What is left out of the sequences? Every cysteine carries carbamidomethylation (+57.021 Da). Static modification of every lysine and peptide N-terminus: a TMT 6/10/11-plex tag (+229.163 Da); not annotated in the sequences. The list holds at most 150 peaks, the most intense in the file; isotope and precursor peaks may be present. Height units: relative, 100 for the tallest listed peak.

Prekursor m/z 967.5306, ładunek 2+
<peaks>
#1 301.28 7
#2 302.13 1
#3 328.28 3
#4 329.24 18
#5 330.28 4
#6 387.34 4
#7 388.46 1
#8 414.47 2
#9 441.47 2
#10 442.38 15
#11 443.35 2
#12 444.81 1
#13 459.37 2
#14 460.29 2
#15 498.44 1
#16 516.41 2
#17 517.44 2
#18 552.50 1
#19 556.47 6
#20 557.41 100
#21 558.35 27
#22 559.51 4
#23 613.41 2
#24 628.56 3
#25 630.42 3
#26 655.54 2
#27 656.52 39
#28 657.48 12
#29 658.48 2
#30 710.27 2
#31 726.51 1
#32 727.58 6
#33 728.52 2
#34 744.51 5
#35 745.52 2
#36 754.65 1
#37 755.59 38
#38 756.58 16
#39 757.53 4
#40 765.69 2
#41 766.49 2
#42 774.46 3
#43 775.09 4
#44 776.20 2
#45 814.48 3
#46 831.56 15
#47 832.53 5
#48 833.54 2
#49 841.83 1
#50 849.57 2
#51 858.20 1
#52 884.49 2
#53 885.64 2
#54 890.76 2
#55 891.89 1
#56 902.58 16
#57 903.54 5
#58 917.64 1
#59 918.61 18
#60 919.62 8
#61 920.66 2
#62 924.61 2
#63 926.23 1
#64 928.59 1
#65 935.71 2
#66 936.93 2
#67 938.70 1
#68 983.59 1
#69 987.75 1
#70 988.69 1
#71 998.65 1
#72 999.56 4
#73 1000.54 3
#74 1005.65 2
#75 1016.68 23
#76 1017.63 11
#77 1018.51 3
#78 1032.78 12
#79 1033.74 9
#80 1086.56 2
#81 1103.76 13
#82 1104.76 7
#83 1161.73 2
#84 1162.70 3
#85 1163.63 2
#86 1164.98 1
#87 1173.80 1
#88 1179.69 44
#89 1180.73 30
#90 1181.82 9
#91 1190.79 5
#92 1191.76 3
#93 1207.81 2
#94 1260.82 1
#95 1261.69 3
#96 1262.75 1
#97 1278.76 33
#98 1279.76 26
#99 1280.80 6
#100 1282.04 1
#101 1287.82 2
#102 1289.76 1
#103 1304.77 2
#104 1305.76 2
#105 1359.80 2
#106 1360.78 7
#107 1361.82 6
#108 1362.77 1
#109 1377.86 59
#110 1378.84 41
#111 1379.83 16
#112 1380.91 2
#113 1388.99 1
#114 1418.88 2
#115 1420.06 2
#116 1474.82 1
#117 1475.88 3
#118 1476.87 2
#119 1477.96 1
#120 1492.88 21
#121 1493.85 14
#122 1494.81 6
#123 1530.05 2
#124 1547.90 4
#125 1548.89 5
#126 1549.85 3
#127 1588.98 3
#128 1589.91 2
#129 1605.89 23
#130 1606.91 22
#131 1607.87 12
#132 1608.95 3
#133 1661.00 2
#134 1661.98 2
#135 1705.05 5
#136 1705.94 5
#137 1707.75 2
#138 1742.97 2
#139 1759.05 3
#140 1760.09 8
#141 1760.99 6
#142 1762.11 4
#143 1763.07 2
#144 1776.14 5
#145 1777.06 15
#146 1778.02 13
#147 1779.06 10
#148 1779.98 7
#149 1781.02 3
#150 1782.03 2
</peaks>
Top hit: VLDVVYNASNNELVR
Confidence: 0.99
PTMs: only the fixed ones
Chemical formula: C82[13C]4H141N22[15N]O27
Calculated monoisotopic mass: 1933.0472 Da
Matched intensity: 76%
Bonds covered: 13 of 14
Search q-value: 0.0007
Organism: Pelagomonas calceolata
Residues whose order the peaks leave open: L13-V14
Fragment assignments: 301.28: a1, 329.24: b1, 387.34: y3, 388.46: y3 isotope, 414.47: a2, 442.38: b2, 443.35: b2 isotope, 516.41: y4, 557.41: b3, 558.35: b3 isotope, 613.41: y5-NH3, 628.56: a4, 630.42: y5, 656.52: b4, 657.48: b4 isotope, 727.58: a5, 744.51: y6, 745.52: y6 isotope, 755.59: b5, 756.58: b5 isotope, 814.48: y7-NH3, 831.56: y7, 832.53: y7 isotope, 890.76: a6, 902.58: y8, 903.54: y8 isotope, 918.61: b6, 919.62: b6 isotope, 999.56: y9-NH3, 1000.54: y9-NH3 isotope, 1016.68: y9, 1017.63: y9 isotope, 1032.78: b7, 1033.74: b7 isotope, 1103.76: b8, 1104.76: b8 isotope, 1179.69: y10, 1180.73: y10 isotope, 1190.79: b9, 1191.76: b9 isotope, 1261.69: y11-NH3, 1262.75: y11-NH3 isotope, 1278.76: y11, 1279.76: y11 isotope, 1304.77: b10, 1305.76: b10 isotope, 1360.78: y12-NH3, 1361.82: y12-NH3 isotope, 1377.86: y12, 1378.84: y12 isotope, 1418.88: b11, 1420.06: b11 isotope, 1475.88: y13-NH3, 1476.87: y13-NH3 isotope, 1492.88: y13, 1493.85: y13 isotope, 1547.90: b12, 1588.98: y14-NH3, 1589.91: y14-NH3 isotope, 1605.89: y14, 1606.91: y14 isotope, 1742.97: b14-NH3, 1760.09: b14, 1760.99: b14 isotope

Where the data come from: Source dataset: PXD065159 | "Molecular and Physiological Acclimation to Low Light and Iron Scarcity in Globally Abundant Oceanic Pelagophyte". Biological source: Pelagomonas calceolata. The sample: strain: CCMP1756; material: cells; medium: Aquil synthetic seawater; mixed conditions: iron replete, deplete and resupply at high and low light, day and night, plus pooled reference; fraction: 3. Proteins were digested with trypsin. Acquisition: CID on LTQ Orbitrap Velos. Expect fragment mass errors of up to 0.5 m/z.